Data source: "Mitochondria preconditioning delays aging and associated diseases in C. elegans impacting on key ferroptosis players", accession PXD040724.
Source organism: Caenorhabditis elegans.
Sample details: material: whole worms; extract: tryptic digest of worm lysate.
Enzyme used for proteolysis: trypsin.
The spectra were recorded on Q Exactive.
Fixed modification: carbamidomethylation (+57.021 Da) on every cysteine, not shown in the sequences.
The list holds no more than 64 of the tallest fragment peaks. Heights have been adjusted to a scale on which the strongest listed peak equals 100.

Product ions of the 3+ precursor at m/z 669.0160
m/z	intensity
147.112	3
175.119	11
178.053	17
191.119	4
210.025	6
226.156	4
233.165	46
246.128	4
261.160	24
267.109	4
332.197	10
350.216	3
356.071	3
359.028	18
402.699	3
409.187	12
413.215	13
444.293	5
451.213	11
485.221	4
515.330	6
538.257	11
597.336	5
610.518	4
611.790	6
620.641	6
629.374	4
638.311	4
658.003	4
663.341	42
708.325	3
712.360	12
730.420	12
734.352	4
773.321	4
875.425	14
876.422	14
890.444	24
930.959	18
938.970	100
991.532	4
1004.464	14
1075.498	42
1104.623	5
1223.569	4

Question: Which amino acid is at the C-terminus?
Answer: Arginine (R)

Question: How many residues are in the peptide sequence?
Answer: A total of 18 residues.

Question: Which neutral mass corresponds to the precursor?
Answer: Neutral mass = 3 × (m/z − 1.00728) = 2004.026 Da.

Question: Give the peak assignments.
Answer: y1 = 175.119; b2 = 226.156; y4 = 444.293; b8++ = 451.213; y5 = 515.330; y6 = 629.374; b11++ = 638.311; precursor-NH3+++ = 663.341; y7 = 730.420; y16++ = 890.444; y17++ = 938.970; y9 = 991.532; y10 = 1104.623

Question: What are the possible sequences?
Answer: KPGMTRDDLFNTNAGIVR [confident]
Further peaks fit a co-eluting peptide: LFAEYDALHEK/2 at m/z 668.33, with y1 = 147.112; b2 = 261.160; b3 = 332.197; y3 = 413.215; y5 = 597.336; y6 = 712.360; y7 = 875.425; y8 = 1004.464